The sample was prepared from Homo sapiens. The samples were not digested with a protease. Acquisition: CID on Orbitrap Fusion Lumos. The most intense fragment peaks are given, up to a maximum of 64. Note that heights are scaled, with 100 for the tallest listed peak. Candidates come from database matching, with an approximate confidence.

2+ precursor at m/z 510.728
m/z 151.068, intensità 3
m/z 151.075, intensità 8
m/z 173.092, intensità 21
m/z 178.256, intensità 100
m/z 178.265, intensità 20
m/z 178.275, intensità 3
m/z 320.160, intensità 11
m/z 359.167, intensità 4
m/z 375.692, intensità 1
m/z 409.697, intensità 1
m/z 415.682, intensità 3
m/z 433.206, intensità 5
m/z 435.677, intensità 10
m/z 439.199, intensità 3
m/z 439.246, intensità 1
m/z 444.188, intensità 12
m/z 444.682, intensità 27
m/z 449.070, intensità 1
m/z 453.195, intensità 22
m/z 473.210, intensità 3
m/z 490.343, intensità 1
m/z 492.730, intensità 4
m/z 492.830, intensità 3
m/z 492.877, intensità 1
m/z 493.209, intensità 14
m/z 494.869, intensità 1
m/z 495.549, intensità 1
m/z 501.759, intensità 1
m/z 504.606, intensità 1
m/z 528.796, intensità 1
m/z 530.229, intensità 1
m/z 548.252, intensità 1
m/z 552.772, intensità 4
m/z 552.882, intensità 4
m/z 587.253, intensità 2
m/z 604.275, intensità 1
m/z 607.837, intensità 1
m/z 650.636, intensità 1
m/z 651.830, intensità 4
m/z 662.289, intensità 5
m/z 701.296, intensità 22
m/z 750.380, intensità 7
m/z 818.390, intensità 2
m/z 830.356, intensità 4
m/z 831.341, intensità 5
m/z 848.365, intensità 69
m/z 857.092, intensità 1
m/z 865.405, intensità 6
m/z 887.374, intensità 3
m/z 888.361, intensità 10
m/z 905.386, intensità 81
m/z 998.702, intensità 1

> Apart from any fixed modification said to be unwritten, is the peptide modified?
No.

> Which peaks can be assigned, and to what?
173.092	y2
320.160	y3
548.252	y6
662.289	y8
818.390	y9
409.697	y9++
359.167	b3
473.210	b5
530.229	b6
587.253	b7
701.296	b8
848.365	b9
905.386	b10
453.195	b10++
830.356	b9-H2O
831.341	b9-NH3
415.682	b9-H2O++
887.374	b10-H2O
888.361	b10-NH3
444.188	b10-H2O++
444.682	b10-NH3++

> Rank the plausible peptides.
- DSRGGGGNFGP 99%

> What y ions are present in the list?
y2, y3, y6, y8 and y9.

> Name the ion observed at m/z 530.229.
mz=530.229; ion=b6; description=the first 6 residues (DSRGGG), charge 1+

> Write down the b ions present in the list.
b3, b5, b6, b7, b8, b9 and b10.